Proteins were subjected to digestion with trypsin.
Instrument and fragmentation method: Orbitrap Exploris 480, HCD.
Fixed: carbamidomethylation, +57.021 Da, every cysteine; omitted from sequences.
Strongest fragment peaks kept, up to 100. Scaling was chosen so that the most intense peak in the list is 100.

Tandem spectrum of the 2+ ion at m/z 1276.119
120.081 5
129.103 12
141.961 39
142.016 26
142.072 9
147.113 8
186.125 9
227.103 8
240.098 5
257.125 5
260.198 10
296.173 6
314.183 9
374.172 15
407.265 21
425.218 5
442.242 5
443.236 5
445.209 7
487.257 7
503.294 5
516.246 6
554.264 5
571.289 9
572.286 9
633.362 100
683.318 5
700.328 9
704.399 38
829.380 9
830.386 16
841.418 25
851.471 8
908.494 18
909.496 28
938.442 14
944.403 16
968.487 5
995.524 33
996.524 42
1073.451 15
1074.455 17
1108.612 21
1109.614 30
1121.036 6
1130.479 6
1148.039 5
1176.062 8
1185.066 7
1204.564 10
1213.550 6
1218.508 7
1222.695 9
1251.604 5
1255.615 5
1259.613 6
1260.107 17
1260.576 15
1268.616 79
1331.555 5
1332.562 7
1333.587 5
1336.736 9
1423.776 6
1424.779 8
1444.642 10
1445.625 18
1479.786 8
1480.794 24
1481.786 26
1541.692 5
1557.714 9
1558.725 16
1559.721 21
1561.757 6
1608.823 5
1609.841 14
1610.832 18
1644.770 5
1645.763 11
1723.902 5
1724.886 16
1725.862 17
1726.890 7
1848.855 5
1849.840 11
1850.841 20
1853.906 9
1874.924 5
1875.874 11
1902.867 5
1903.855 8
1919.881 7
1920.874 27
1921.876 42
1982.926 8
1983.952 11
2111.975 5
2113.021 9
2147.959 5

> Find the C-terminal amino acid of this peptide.
It is lysine (K).

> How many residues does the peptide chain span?
Number of residues: 23.

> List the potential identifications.
GKQQEEENEGSNILSGFAPEFLK (99%)

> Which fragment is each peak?
y1 = 147.113, y2 = 260.198, y3 = 407.265, y5 = 633.362, y6 = 704.399, y7 = 851.471, y8 = 908.494, y9 = 995.524, y10 = 1108.612, y14 = 1479.786, y15 = 1608.823, b2 = 186.125, b3 = 314.183, b4 = 442.242, b5 = 571.289, b6 = 700.328, b7 = 829.380, y1-H2O = 129.103, b3-H2O = 296.173, b4-NH3 = 425.218, b5-NH3 = 554.264, internal-PEF = 374.172, internal-FAPE = 445.209, internal-PEFL = 487.257, immonium F = 120.081